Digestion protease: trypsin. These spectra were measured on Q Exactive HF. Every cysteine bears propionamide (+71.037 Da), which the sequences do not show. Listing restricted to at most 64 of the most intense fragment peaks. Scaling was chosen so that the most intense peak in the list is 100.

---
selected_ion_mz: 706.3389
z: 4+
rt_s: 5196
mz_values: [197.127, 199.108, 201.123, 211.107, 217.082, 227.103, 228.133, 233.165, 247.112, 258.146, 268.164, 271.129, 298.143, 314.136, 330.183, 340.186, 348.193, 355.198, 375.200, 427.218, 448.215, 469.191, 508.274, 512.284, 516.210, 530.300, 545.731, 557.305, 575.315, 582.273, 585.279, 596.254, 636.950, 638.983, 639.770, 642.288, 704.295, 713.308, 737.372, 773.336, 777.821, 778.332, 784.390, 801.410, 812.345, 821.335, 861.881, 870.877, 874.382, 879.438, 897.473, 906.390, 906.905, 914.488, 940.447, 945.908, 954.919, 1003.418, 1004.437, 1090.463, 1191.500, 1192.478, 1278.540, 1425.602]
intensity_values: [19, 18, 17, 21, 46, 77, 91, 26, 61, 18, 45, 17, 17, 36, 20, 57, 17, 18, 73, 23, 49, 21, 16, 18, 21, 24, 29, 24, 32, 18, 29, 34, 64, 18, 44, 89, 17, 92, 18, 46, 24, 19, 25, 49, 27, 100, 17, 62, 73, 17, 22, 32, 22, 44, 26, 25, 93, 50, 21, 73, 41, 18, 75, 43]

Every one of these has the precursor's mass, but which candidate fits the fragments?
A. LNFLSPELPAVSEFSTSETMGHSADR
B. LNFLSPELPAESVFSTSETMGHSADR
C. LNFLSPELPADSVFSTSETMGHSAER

Pick A, LNFLSPELPAVSEFSTSETMGHSADR. How many b and y ions does each candidate match? 25 for A, 23 for B and 9 for C.

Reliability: confident
Annotation:
| m/z | ion |
|---|---|
| 448.215 | y(4) |
| 585.279 | y(5) |
| 642.288 | y(6) |
| 773.336 | y(7) |
| 874.382 | y(8) |
| 1003.418 | y(9) |
| 1090.463 | y(10) |
| 545.731 | y(10)++ |
| 1191.500 | y(11) |
| 596.254 | y(11)++ |
| 1278.540 | y(12) |
| 639.770 | y(12)++ |
| 1425.602 | y(13) |
| 713.308 | y(13)++ |
| 777.821 | y(14)++ |
| 821.335 | y(15)++ |
| 870.877 | y(16)++ |
| 906.390 | y(17)++ |
| 954.919 | y(18)++ |
| 636.950 | y(18)+++ |
| 228.133 | b(2) |
| 375.200 | b(3) |
| 575.315 | b(5) |
| 801.410 | b(7) |
| 914.488 | b(8) |
| 704.295 | y(13)-H2O++ |
| 812.345 | y(15)-H2O++ |
| 861.881 | y(16)-H2O++ |
| 945.908 | y(18)-H2O++ |
| 211.107 | b(2)-NH3 |
| 557.305 | b(5)-H2O |
| 784.390 | b(7)-NH3 |
| 897.473 | b(8)-NH3 |
| 199.108 | internal PE-CO |
| 201.123 | internal LS |
| 217.082 | internal SE |
| 227.103 | internal PE |
| 258.146 | internal AVS |
| 268.164 | internal PAV |
| 314.136 | internal SPE |
| 330.183 | internal FLS-H2O |
| 340.186 | internal PEL |
| 348.193 | internal FLS |
| 355.198 | internal PAVS |
| 427.218 | internal LSPE |
| 508.274 | internal PELPA |